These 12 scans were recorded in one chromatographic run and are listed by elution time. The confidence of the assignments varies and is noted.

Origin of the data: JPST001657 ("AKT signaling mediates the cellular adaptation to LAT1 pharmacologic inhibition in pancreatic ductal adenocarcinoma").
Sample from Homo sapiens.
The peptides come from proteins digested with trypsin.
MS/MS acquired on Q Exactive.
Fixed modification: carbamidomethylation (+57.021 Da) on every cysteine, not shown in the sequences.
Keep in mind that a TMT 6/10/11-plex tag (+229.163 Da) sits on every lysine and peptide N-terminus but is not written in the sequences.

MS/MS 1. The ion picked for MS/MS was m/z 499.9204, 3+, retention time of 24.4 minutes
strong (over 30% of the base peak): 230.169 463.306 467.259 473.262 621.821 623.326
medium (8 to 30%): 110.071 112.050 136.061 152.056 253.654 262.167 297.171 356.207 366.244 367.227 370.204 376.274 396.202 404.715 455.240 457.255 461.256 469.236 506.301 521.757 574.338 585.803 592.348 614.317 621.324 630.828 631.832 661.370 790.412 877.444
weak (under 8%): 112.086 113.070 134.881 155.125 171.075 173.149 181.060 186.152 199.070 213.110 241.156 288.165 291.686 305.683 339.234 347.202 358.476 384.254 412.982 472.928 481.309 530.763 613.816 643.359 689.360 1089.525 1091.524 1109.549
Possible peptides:
1) HRSES(ph)ESK	firm
Peak identities: 110.071 [imm(H)]; 112.086 [imm(R-NH3)]; 230.169 [cleaved tag]; 253.654 [b2-NH3(2+)]; 262.167 [b2(2+)]; 288.165 [y3-NH3(2+)]; 297.171 [b3-NH3(2+)]; 305.683 [b3(2+)]; 339.234 [a1]; 367.227 [b1]; 370.204 [b4(2+)]; 376.274 [y1]; 404.715 [b5-H3PO4(2+)]; 463.306 [y2]; 467.259 [precursor-H3PO4(3+)]; 469.236 [b6-H3PO4(2+)]; 506.301 [b2-NH3]; 574.338 [y3-H2O]; 592.348 [y3]; 661.370 [y4-H3PO4]; 790.412 [y5-H3PO4]; 877.444 [y6-H3PO4]

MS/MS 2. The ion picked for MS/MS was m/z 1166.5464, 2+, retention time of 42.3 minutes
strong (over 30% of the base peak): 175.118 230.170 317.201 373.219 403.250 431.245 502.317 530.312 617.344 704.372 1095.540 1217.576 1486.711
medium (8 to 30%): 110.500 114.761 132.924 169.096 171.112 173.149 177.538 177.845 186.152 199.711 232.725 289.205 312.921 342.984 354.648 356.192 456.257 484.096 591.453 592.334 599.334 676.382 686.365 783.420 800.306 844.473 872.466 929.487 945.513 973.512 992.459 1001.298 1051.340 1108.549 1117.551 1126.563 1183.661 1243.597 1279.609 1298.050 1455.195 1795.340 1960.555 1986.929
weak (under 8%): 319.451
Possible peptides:
1) SNVSSPATPTASSSSSTT(ph)PTR	fair
Peak identities: 169.096 [internal PA]; 175.118 [y1]; 230.170 [cleaved tag]; 289.205 [a1]; 317.201 [b1]; 356.192 [y3-NH3]; 373.219 [y3]; 403.250 [a2]; 431.245 [b2]; 456.257 [y4-H3PO4]; 502.317 [a3]; 530.312 [b3]; 599.334 [b4-H2O]; 617.344 [b4]; 676.382 [a5]; 686.365 [b5-H2O]; 704.372 [b5]; 783.420 [b6-H2O]; 844.473 [a7]; 872.466 [b7]; 945.513 [a8]; 973.512 [b8]; 992.459 [y10-H3PO4]; 1117.551 [precursor-H3PO4(2+)]; 1486.711 [b14-NH3]

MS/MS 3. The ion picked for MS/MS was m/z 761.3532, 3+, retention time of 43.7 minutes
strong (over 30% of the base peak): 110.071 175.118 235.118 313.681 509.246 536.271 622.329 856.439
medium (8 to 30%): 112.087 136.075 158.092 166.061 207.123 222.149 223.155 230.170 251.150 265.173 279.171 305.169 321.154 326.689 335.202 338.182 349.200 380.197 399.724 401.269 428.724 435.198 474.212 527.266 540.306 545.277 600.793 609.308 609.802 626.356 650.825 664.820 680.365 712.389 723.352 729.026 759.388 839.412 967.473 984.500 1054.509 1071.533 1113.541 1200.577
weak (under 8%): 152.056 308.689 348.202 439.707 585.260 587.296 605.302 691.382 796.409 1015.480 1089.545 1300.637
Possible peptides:
1) GRNS(ph)ATSADEQPHIGNYR	firm
Peak identities: 110.071 [imm(H)]; 112.087 [imm(R-NH3)]; 136.075 [imm(Y)]; 158.092 [y1-NH3]; 175.118 [y1]; 207.123 [internal PH-CO]; 222.149 [b2(2+)]; 223.155 [internal HI-CO]; 230.170 [cleaved tag]; 235.118 [internal PH]; 251.150 [internal HI]; 279.171 [b3(2+)]; 313.681 [b4-H3PO4(2+)]; 321.154 [y2-NH3]; 338.182 [y2]; 348.202 [internal PHI]; 349.200 [b5-H3PO4(2+)]; 380.197 [y6(2+)]; 399.724 [b6-H3PO4(2+)]; 428.724 [y7(2+)]; 435.198 [y3-NH3]; 439.707 [b6-H2O(2+)]; 509.246 [y4]; 536.271 [b9-H3PO4(2+)]; 540.306 [b3-NH3]; 585.260 [b9(2+)]; 600.793 [b10-H3PO4(2+)]; 605.302 [y5-NH3]; 622.329 [y5]; 626.356 [b4-H3PO4]; 664.820 [b11-H3PO4(2+)]; 759.388 [y6]; 839.412 [y7-NH3]; 856.439 [y7]; 967.473 [y8-NH3]; 984.500 [y8]; 1071.533 [b9-H3PO4]; 1113.541 [y9]; 1200.577 [b10-H3PO4]

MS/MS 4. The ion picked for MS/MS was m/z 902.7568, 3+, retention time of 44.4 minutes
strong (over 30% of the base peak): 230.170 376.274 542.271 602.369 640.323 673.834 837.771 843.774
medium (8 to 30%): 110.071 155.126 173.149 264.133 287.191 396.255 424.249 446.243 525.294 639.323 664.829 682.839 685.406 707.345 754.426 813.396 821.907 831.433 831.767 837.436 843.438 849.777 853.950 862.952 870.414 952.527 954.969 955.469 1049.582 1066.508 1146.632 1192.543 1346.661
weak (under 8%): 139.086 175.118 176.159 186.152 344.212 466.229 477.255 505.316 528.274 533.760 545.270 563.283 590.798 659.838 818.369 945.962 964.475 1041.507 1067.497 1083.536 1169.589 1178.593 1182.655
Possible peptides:
1) GHTDTEGRPPS(ph)PPPTST(ph)PEK	tentative
2) GHTDTEGRPPS(ph)PPPT(ph)STPEK	speculative
3) GHTDTEGRPPSPPPTS(ph)T(ph)PEK	speculative
4) GHTDTEGRPPS(ph)PPPTS(ph)TPEK	speculative
The fragments leave the site open.
Peak identities for the first candidate: 110.071 [imm(H)]; 230.170 [cleaved tag]; 287.191 [b1]; 376.274 [y1]; 396.255 [a2]; 424.249 [b2]; 505.316 [y2]; 525.294 [b3]; 533.760 [b8-NH3(2+)]; 542.271 [b8(2+)]; 590.798 [b9(2+)]; 602.369 [y3]; 639.323 [b10(2+)]; 640.323 [b4]; 673.834 [b11-H3PO4(2+)]; 685.406 [y4-H3PO4]; 870.414 [b6]; 1066.508 [b8-NH3]; 1083.536 [b8]; 1346.661 [b11-H3PO4]

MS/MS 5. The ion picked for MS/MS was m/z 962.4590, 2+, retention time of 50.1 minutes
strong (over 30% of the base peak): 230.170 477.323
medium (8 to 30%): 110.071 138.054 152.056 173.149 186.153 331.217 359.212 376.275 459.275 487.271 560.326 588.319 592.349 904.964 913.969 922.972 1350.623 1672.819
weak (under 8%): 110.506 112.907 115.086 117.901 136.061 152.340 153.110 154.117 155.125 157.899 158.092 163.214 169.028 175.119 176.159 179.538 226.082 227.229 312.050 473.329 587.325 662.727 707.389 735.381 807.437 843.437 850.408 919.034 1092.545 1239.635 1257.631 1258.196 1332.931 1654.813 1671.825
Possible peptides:
1) EQTFS(ph)GGTSQDTK	tentative
2) EQTFSGGT(ph)SQDTK	speculative
The fragments leave the site open.
Peak identities for the first candidate: 230.170 [cleaved tag]; 331.217 [a1]; 359.212 [b1]; 376.275 [y1]; 459.275 [a2]; 477.323 [y2]; 487.271 [b2]; 560.326 [a3]; 588.319 [b3]; 592.349 [y3]; 707.389 [a4]; 735.381 [b4]; 807.437 [y5]

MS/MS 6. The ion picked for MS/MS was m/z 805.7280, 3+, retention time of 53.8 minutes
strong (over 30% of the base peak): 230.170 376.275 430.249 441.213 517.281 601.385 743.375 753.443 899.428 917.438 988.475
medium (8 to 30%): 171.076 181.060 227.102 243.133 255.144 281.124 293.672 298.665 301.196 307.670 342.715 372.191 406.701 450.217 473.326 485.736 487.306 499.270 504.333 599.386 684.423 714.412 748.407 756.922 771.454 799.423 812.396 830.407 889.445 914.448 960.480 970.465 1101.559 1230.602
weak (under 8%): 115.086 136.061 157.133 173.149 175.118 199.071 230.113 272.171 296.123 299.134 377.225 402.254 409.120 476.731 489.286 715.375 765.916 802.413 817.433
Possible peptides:
1) AESPESSAIESTQST(ph)PQK	firm
Peak identities: 227.102 [internal PE]; 230.113 [internal TQ]; 230.170 [cleaved tag]; 243.133 [internal IE]; 301.196 [y3(2+)]; 342.715 [y4-H3PO4(2+)]; 376.275 [y1]; 402.254 [a2]; 430.249 [b2]; 487.306 [y2-NH3]; 489.286 [a3]; 499.270 [b3-H2O]; 504.333 [y2]; 517.281 [b3]; 601.385 [y3]; 684.423 [y4-H3PO4]; 715.375 [a5]; 743.375 [b5]; 771.454 [y5-H3PO4]; 802.413 [a6]; 812.396 [b6-H2O]; 830.407 [b6]; 889.445 [a7]; 899.428 [b7-H2O]; 917.438 [b7]; 960.480 [a8]; 970.465 [b8-H2O]; 988.475 [b8]; 1101.559 [b9]; 1230.602 [b10]

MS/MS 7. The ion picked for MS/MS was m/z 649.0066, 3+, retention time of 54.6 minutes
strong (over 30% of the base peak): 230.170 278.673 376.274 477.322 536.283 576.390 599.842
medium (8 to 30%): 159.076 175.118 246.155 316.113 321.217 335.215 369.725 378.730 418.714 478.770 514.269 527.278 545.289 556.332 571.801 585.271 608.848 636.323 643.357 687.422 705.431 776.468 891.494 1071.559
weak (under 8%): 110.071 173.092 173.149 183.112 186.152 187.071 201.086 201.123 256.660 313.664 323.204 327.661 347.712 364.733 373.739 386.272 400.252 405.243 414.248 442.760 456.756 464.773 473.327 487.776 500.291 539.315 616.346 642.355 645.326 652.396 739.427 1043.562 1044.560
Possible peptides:
1) RTS(ph)LSAEDAEVTK	good
2) RT(ph)SLSAEDAEVTK	speculative
The fragments leave the site open.
Peak identities for the first candidate: 159.076 [internal SA]; 173.092 [internal AE-CO]; 183.112 [internal LS-H2O]; 187.071 [internal DA]; 201.086 [internal AE]; 201.123 [internal LS]; 230.170 [cleaved tag]; 278.673 [b3-H3PO4(2+)]; 316.113 [internal AED]; 327.661 [b3(2+)]; 335.215 [b4-H3PO4(2+)]; 376.274 [y1]; 378.730 [b5-H3PO4(2+)]; 386.272 [b1]; 414.248 [b6-H3PO4(2+)]; 418.714 [b5-H2O(2+)]; 477.322 [y2]; 478.770 [b7-H3PO4(2+)]; 536.283 [b8-H3PO4(2+)]; 571.801 [b9-H3PO4(2+)]; 576.390 [y3]; 585.271 [b8(2+)]; 616.346 [precursor-H3PO4(3+)]; 636.323 [b10-H3PO4(2+)]; 687.422 [y4-H2O]; 705.431 [y4]; 776.468 [y5]; 891.494 [y6]; 1071.559 [b8-H3PO4]

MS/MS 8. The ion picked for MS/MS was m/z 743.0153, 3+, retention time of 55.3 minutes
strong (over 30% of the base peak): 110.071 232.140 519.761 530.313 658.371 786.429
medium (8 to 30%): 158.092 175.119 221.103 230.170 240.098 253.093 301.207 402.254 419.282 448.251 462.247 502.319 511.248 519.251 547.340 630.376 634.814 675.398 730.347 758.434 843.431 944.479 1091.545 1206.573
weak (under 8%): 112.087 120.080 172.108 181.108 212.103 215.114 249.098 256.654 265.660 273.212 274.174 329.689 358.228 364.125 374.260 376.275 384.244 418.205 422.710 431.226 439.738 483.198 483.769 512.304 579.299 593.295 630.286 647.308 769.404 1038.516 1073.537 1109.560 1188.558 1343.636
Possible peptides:
1) ATQQQHDFTLT(ph)QTADGR	good
Peak identities: 110.071 [imm(H)]; 112.087 [imm(R-NH3)]; 120.080 [imm(F)]; 158.092 [y1-NH3]; 175.119 [y1]; 215.114 [y2-NH3]; 230.170 [cleaved tag]; 232.140 [y2]; 253.093 [internal HD]; 273.212 [a1]; 301.207 [b1]; 374.260 [a2]; 384.244 [b2-H2O]; 402.254 [b2]; 418.205 [y4]; 462.247 [b6(2+)]; 502.319 [a3]; 511.248 [b7-NH3(2+)]; 512.304 [b3-H2O]; 519.251 [y5]; 519.761 [b7(2+)]; 530.313 [b3]; 593.295 [b8(2+)]; 630.286 [y6-NH3]; 630.376 [a4]; 634.814 [b9-H2O(2+)]; 647.308 [y6]; 658.371 [b4]; 730.347 [y7-H3PO4]; 758.434 [a5]; 769.404 [b5-NH3]; 786.429 [b5]; 843.431 [y8-H3PO4]; 944.479 [y9-H3PO4]; 1038.516 [b7]; 1091.545 [y10-H3PO4]; 1206.573 [y11-H3PO4]; 1343.636 [y12-H3PO4]

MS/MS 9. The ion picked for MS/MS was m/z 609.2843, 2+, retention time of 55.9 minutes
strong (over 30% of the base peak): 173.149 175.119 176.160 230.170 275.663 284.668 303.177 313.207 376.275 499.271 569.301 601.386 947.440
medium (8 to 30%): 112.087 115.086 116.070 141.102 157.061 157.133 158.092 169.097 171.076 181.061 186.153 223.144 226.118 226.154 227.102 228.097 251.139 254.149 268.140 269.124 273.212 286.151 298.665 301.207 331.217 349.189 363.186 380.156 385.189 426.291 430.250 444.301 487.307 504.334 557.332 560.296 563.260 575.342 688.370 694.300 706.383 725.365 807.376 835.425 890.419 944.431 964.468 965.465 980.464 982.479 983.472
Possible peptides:
1) T(ph)LMMEQR	firm
Peak identities: 112.087 [imm(R-NH3)]; 158.092 [y1-NH3]; 175.119 [y1]; 230.170 [cleaved tag]; 286.151 [y2-NH3]; 303.177 [y2]; 426.291 [b2-H3PO4]; 557.332 [b3-H3PO4]; 560.296 [precursor-H3PO4(2+)]; 563.260 [y4]; 688.370 [b4-H3PO4]; 694.300 [y5]; 807.376 [y6]

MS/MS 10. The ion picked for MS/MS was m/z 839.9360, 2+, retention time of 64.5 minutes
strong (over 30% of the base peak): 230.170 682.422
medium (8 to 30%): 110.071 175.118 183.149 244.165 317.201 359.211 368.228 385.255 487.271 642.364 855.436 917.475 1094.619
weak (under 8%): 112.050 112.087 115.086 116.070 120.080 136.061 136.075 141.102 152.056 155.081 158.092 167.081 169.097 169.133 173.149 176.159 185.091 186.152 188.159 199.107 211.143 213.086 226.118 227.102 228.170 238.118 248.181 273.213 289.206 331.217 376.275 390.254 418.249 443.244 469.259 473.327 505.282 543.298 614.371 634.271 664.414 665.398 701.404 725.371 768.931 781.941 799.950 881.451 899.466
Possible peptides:
1) STSPVT(ph)DPSIPIR	tentative
2) STS(ph)PVTDPSIPIR	tentative
The fragments leave the site open.
Peak identities for the first candidate: 112.087 [imm(R-NH3)]; 158.092 [y1-NH3]; 167.081 [internal SP-H2O]; 175.118 [y1]; 183.149 [internal IP-CO]; 185.091 [internal SP]; 211.143 [internal IP]; 213.086 [internal DP]; 230.170 [cleaved tag]; 289.206 [a1]; 317.201 [b1]; 368.228 [y3-NH3]; 385.255 [y3]; 390.254 [a2]; 418.249 [b2]; 487.271 [b3-H2O]; 505.282 [b3]; 664.414 [y6-H2O]; 665.398 [y6-NH3]; 682.422 [y6]; 701.404 [b5]; 899.466 [b7-H3PO4]

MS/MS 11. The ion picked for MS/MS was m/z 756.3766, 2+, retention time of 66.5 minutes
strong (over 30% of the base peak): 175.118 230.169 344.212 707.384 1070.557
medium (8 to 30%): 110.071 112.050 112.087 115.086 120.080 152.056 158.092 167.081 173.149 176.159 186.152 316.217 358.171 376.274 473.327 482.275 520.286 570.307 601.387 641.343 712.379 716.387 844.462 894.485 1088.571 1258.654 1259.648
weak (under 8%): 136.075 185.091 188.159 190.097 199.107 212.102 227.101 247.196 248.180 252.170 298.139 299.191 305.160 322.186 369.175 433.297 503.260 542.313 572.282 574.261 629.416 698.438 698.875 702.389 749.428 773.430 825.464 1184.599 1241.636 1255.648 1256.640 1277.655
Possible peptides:
1) NPEAALS(ph)PTFR	firm
Peak identities: 112.087 [imm(R-NH3)]; 120.080 [imm(F)]; 158.092 [y1-NH3]; 175.118 [y1]; 199.107 [internal PT]; 227.101 [internal PE]; 230.169 [cleaved tag]; 298.139 [internal PEA]; 305.160 [y2-NH3]; 316.217 [a1]; 322.186 [y2]; 344.212 [b1]; 369.175 [internal PEAA]; 503.260 [y4-NH3]; 520.286 [y4]; 542.313 [a3]; 570.307 [b3]; 641.343 [b4]; 702.389 [y6-H3PO4]; 707.384 [precursor-H3PO4(2+)]; 712.379 [b5]; 773.430 [y7-H3PO4]; 825.464 [b6]; 844.462 [y8-H3PO4]; 894.485 [b7-H3PO4]; 1070.557 [y10-H3PO4]

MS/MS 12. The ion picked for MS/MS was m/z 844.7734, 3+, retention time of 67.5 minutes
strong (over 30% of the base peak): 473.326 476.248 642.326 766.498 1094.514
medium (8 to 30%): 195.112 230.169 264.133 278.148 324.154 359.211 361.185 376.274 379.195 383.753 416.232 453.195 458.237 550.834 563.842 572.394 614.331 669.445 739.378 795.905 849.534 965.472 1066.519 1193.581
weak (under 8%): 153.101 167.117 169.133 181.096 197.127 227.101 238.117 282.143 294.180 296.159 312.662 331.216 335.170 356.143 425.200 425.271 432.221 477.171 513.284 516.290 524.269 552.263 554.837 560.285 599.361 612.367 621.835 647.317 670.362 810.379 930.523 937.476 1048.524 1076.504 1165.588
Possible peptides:
1) EGPEPPEEVPPPTT(ph)PPVPK	firm
Peak identities: 167.117 [internal PP-CO]; 169.133 [internal VP-CO]; 195.112 [internal PP]; 197.127 [internal VP]; 227.101 [internal PE]; 230.169 [cleaved tag]; 278.148 [internal PPT-H2O]; 294.180 [internal VPP]; 296.159 [internal PPT]; 324.154 [internal PEP]; 331.216 [a1]; 356.143 [internal PEE]; 359.211 [b1]; 376.274 [y1]; 383.753 [y5(2+)]; 416.232 [b2]; 425.271 [y6-H3PO4(2+)]; 453.195 [internal EPPE]; 473.326 [y2]; 477.171 [internal PPTT(ph)]; 513.284 [b3]; 552.263 [internal PPEEV]; 572.394 [y3]; 614.331 [a4]; 621.835 [y9(2+)]; 642.326 [b4]; 669.445 [y4]; 670.362 [y10(2+)]; 739.378 [b5]; 766.498 [y5]; 849.534 [y6-H3PO4]; 937.476 [y15-NH3(2+)]; 965.472 [b7]; 1066.519 [a8]; 1076.504 [b8-H2O]; 1094.514 [b8]; 1165.588 [a9]; 1193.581 [b9]